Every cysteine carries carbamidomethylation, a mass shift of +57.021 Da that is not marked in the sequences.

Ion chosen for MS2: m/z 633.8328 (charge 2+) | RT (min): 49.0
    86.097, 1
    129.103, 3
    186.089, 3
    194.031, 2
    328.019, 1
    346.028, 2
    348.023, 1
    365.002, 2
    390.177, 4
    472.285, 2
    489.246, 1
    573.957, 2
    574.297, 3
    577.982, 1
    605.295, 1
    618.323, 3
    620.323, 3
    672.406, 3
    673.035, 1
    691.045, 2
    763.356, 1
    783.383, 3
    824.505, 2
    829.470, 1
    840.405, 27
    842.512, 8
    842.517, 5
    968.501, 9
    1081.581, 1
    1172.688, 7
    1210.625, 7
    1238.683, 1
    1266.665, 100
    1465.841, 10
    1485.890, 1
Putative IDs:
1) ANLKGYGSGMLR	strong, 90%
Modified residues: none; Chemical formula: C54H91N17O16S; Monoisotopic mass: 1265.6550 Da; Matched intensity: 65%; Backbone bonds with an ion: 5 of 11; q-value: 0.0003; From protein: Protein translocase subunit SecY (secY, Q3K608); Position in protein: 431-442; Species: Pseudomonas fluorescens; Order taken from the database: A1-N2, G7-R12
Explained peaks:
y6 620.323
y7 783.383
y8 840.405
y9 968.501
y10 1081.581
b2 186.089
p 1266.665
L/I immonium 86.097

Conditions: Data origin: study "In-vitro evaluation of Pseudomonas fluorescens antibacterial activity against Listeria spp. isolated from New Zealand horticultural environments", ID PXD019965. The sample was taken from Pseudomonas fluorescens. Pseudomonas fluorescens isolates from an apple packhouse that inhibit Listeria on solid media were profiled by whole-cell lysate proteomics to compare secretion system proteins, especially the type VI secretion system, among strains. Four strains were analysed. Sample details: material: cells; medium: BHI broth; time: 24 h growth; extract: whole-cell lysate, tryptic digest. The proteins underwent trypsin digestion. These spectra were measured on TripleTOF 6600.